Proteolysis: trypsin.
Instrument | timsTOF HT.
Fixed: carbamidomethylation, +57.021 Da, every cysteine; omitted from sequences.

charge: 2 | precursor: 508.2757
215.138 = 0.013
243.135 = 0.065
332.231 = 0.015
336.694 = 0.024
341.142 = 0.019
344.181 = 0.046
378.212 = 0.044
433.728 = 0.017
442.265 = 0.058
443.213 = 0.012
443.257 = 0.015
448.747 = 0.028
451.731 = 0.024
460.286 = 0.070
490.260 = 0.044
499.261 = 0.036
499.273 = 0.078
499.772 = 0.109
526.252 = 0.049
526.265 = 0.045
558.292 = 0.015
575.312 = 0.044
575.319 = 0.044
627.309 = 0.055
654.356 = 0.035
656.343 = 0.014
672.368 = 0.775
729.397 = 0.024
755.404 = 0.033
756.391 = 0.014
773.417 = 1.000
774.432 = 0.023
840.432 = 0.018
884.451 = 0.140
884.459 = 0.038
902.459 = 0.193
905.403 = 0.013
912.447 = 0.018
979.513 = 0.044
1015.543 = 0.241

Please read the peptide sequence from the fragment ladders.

Since the precursor at m/z 508.2757 has charge 2+, its neutral mass is 1014.537 Da.

y fragments, read from the C-terminus, starting with one water and one proton (19.018):
y? 332.231: +313.213 = an unassigned stretch
y? 460.286: +128.055 = Q
y? 575.312: +115.026 = D
y? 672.368: +97.056 = P
y? 773.417: +101.049 = T
y? 902.459: +129.042 = E
Remainder from the last y ion to MH+: 113.09 = L/I

Beginning at a proton (1.007), read the b ions from the N-terminus:
b2 243.135: +242.128 = a gap that fits E + L/I, or K + N (order open)
b3 344.181: +101.046 = T

So far the sequence reads LETPDQ{313.213}, with masses in place of the unread parts. I and L are not distinguished.

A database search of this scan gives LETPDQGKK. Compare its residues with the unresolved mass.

313.213: GKK, 313.211 by calculation
The whole peptide comes to 1014.535 Da, against 1014.537 measured.

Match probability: 99%
Peaks accounted for:
215.138,a2
243.135,b2
332.231,y3
336.694,y6++
344.181,b3
378.212,y7-H2O++
443.213,y8-NH3++
443.257,y4-NH3
451.731,y8++
460.286,y4
499.273,p-H2O++
526.265,int. PDQGK
558.292,y5-NH3
575.312,y5
654.356,y6-H2O
672.368,y6
755.404,y7-H2O
756.391,y7-NH3
773.417,y7
884.451,y8-H2O
902.459,y8
1015.543,p